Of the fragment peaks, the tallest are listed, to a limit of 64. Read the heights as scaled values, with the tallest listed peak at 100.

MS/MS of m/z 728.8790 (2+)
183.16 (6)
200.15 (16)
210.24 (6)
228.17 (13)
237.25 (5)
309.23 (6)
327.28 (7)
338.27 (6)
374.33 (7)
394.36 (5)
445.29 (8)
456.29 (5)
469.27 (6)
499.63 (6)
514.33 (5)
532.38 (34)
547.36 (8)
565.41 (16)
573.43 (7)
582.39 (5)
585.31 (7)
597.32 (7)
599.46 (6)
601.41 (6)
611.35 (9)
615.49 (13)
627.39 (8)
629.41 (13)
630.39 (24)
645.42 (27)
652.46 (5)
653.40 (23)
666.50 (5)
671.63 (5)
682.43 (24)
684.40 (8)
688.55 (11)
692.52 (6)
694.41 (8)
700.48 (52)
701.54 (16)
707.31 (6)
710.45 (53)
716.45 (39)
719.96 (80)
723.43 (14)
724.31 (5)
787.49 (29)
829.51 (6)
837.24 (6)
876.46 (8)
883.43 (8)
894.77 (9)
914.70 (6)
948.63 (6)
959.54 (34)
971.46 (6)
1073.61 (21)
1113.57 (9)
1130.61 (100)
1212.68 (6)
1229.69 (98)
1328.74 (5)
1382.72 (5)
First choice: QVVGND[Carbamidomethyl]AAISAGAAR
Reliability: 0.90
Modified residues: carbamidomethylation on D6
Monoisotopic mass: 1455.7430 Da
Precursor mass error: +0.3 ppm
Backbone bonds with an ion: 11 of 14
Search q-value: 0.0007
Order not fixed by the main ion series: G12-R15
Identified fragments:
374.33: y4
445.29: y5
532.38: y6
645.42: y7
716.45: y8
787.49: y9
394.36: y9^2
959.54: y10
1073.61: y11
1130.61: y12
1229.69: y13
615.49: y13^2
1328.74: y14
228.17: b2
327.28: b3
514.33: y6-H2O
627.39: y7-H2O
1113.57: y12-NH3
1212.68: y13-NH3
210.24: b2-H2O
309.23: b3-H2O
652.46: b6-H2O
653.40: b6-NH3
723.43: b7-H2O
200.15: a2
719.96: precursor-H2O^2

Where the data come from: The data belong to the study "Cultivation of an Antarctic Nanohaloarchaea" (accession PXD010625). The study cultivates the Antarctic nanohaloarchaeon Candidatus Nanohaloarchaeum antarcticus and shows it depends on the haloarchaeal host Halorubrum lacusprofundi. Proteomics of an enrichment co-culture rich in the nanohaloarchaeon assessed its metabolic pathways and the very large SPEARE protein. Protein from one culture was separated by gel electrophoresis into molecular-weight slices, and each slice was analysed. The digestion used trypsin. MS used: Orbitrap Fusion Lumos. The fragment scans are low resolution (about ±0.5 m/z).